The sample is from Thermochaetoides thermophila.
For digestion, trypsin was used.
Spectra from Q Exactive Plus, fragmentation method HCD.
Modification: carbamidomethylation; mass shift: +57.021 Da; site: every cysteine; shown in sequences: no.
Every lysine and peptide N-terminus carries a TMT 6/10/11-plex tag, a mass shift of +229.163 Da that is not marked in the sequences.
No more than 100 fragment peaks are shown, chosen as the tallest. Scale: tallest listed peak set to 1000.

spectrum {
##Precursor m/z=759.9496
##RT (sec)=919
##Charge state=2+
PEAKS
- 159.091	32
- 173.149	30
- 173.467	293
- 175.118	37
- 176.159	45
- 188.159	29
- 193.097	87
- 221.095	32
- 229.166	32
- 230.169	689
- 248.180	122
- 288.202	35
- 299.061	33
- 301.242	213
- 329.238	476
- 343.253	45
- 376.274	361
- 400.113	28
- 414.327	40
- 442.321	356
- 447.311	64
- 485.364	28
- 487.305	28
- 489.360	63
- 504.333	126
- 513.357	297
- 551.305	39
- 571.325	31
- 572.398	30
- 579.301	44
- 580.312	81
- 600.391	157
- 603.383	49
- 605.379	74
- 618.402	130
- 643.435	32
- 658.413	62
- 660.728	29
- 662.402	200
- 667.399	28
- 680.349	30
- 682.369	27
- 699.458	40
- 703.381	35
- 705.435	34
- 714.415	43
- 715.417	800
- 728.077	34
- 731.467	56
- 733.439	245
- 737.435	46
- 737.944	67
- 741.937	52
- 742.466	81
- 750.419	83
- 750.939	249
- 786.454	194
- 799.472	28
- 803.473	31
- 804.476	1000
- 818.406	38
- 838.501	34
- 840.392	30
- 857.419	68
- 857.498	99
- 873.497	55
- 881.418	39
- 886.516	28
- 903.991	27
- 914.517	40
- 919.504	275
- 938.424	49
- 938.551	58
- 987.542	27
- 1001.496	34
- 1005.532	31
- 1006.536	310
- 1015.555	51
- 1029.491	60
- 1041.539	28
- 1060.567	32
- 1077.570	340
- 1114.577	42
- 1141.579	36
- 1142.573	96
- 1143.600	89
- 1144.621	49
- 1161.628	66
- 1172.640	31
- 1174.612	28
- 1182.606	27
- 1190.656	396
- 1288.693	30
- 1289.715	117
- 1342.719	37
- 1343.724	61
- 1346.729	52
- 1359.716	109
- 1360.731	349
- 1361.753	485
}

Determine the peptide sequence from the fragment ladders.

The precursor at m/z 759.9496 with charge 2+ has a neutral mass of 1517.885 Da.

y ladder as read from the C-terminus, with water plus a proton (19.018) as the base:
y1 376.274: +357.256 = K(+229.16)
y2 447.311: +71.037 = A
y3 504.333: +57.022 = G
y4 605.379: +101.046 = T
y5 662.402: +57.023 = G
y6 733.439: +71.037 = A
y7 804.476: +71.037 = A
y8 919.504: +115.028 = possibly D
y9 1006.536: +87.032 = S
y10 1077.570: +71.034 = A
y11 1190.656: +113.086 = L/I
Remainder from the last y ion to MH+: 328.24 = V with the terminal +229.16

Beginning at a proton (1.007), read the b ions from the N-terminus:
b1 329.238: +328.231 = V with the terminal +229.16
b2 442.321: +113.083 = L/I
b3 513.357: +71.036 = A
b4 600.391: +87.034 = S
b5 715.417: +115.026 = possibly D
b6 786.454: +71.037 = A
b7 857.498: +71.044 = A
b8 914.517: +57.019 = G
b9 1015.555: +101.038 = T
Remainder from the last b ion to MH+ minus water: 485.33 = a gap that may be K(+229.16) + Q (this step gives no order)

Partial sequence: VLAS[gap 115.026]AAGTGAK. Mass does not tell L from I, so L stands for either.

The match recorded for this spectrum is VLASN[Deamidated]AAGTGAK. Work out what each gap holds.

The gap of 115.026 is N[Deamidated], calculated 115.027.
Total: 1517.882 Da calculated, 1517.885 Da from the precursor.

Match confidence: 0.99
Marked peaks:
* 230.169 = intact tag
* 301.242 = a1
* 329.238 = b1
* 376.274 = y1
* 414.327 = a2
* 442.321 = b2
* 447.311 = y2
* 485.364 = a3
* 487.305 = y3-NH3
* 504.333 = y3
* 513.357 = b3
* 572.398 = a4
* 600.391 = b4
* 605.379 = y4
* 662.402 = y5
* 715.417 = b5
* 733.439 = y6
* 750.939 = prec-H2O 2+
* 786.454 = b6
* 804.476 = y7
* 857.498 = b7
* 886.516 = a8
* 914.517 = b8
* 919.504 = y8
* 1006.536 = y9
* 1015.555 = b9
* 1077.570 = y10
* 1172.640 = y11-H2O
* 1190.656 = y11